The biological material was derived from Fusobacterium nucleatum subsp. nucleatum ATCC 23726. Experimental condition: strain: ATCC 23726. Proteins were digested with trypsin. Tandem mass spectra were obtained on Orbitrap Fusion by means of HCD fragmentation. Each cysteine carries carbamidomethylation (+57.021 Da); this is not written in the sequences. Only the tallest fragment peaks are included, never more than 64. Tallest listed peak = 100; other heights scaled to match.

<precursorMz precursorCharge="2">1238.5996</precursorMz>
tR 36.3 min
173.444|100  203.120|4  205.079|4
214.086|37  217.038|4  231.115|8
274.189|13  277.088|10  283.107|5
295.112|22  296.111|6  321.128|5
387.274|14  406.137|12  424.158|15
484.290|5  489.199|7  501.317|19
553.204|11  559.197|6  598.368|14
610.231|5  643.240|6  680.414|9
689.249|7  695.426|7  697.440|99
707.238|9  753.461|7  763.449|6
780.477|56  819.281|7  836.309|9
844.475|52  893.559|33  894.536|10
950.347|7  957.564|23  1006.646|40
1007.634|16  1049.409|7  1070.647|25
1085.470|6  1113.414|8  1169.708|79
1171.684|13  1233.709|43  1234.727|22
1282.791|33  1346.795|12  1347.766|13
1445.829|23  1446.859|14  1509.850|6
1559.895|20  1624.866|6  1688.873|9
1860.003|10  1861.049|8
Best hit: FM[+15.9949]EEGNENYIYLIM[+15.9949]PVNIRV [0.99]
Modifications: oxidation on M2 and oxidation on M14
Elemental formula: C111H170N26O34S2
Calculated monoisotopic mass: 2475.1814 Da
Error: +1.3 ppm
Cleavages seen: 13 of 19
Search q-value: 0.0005
Source protein: DNA polymerase III, beta subunit (dnaN, D5RAM5)
Position in protein: 345-364
Taxon: Fusobacterium nucleatum
Precursor neutral mass: 2475.185 Da
Order not fixed by the main ion series: F1-M2, G5-N8, P15-V16, R19-V20
Assignments: y2 (274.189); y3 (387.274); y4 (501.317); y6 (697.440); y7 (844.475); y8 (957.564); y9 (1070.647); y10 (1233.709); y11 (1346.795); y12 (1509.850); b2 (295.112); b3 (424.158); b4 (553.204); y4-NH3 (484.290); y6-NH3 (680.414); y7-CH4SO (780.477); y8-CH4SO (893.559); y9-CH4SO (1006.646); y10-CH4SO (1169.708); y11-CH4SO (1282.791); y13-CH4SO (1559.895); y16-CH4SO (1860.003); b2-CH4SO (231.115); b4-CH4SO (489.199); b6-NH3 (707.238)